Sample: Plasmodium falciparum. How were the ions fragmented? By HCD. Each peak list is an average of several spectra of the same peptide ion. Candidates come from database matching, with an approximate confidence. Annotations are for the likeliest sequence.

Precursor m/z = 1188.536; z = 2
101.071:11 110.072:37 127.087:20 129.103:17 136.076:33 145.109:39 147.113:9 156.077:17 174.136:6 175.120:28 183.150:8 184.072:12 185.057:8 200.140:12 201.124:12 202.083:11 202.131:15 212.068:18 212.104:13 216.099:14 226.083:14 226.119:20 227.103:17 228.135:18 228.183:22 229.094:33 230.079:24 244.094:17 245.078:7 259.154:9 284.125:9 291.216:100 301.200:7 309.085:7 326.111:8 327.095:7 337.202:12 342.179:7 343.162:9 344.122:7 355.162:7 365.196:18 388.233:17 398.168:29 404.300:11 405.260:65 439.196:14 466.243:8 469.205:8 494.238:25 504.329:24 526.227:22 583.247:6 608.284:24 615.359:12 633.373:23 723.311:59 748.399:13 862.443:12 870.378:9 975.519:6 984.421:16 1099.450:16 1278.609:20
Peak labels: 291.216: y1; 405.260: y2; 723.311: b5; 145.109: whole tag; 136.076: imm Y; 229.094: NN internal; 494.238: b3; 608.284: b4; 504.329: y3; 230.079: ND internal; 633.373: y4; 1278.609: y10; 365.196: b2; 228.135: IN internal; 244.094: EN internal; 388.233: y2-NH3; 984.421: b7; 202.131: b1; 216.099: EN-CO internal; 226.083: EN-H2O internal; 748.399: y5; 337.202: a2; 615.359: y4-H2O; 200.140: IN-CO internal; 862.443: y6; 202.083: ND-CO internal; 870.378: b6; 343.162: DIN internal; 466.243: a3; 245.078: DE internal; 174.136: a1; 975.519: y7
Best candidate: [iTRAQ4plex]-GYENDFNNGMDINDEVNK[iTRAQ4plex] (prob. 0.99)
Molecular formula: C94[13C]6H150N26[15N]2O37S | Calculated monoisotopic mass: 2375.0579 Da | Explained intensity: 62% | Stretches of unproven order: G9-D11